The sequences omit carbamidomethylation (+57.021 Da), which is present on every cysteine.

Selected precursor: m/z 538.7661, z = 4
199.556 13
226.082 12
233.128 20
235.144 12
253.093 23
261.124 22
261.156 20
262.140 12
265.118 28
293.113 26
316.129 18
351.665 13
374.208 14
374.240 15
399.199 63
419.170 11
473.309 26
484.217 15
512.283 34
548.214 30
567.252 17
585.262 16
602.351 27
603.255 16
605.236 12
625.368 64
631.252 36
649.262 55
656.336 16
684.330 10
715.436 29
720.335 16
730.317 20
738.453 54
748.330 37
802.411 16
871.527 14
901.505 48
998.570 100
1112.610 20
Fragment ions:
int(PY-CO): 233.128
int(HD): 253.093
int(PY): 261.124
y2+: 262.140
int(YE-CO): 265.118
int(YE): 293.113
b5-H2O++: 316.129
int(PYI): 374.208
y3+: 399.199
b3+: 419.170
b4-CH4SO+: 484.217
y4+: 512.283
b4+: 548.214
b5-CH4SO+: 585.262
y5+: 625.368
b5-H2O+: 631.252
b5+: 649.262
b6-CH4SO+: 684.330
a6+: 720.335
b6-H2O+: 730.317
y6+: 738.453
b6+: 748.330
y8+: 998.570
y9+: 1112.610
Best hit: DRM[Oxidation]ETVYENPYILIHDK
How sure: 99%
Modified residues: oxidation on M3; Formula: C95H146N24O31S; Monoisotopic mass: 2151.0307 Da; Share of listed intensity explained: 71%; Bonds covered: 11 of 16; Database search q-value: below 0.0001; Protein match: Chaperonin GroEL (groL, A0A0B7GQ81); Protein positions: 208-224
Probable second peptide in the scan: IKTECIGVIEVLNK/3 at m/z 539.31, with y2+ 261.156, y3+ 374.240, y4+ 473.309, y5+ 602.351, y6+ 715.436, b7+ 802.411, y8+ 871.527

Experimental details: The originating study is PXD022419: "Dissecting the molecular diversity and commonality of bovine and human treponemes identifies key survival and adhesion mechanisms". enzyme=trypsin. Instrument used: Q Exactive.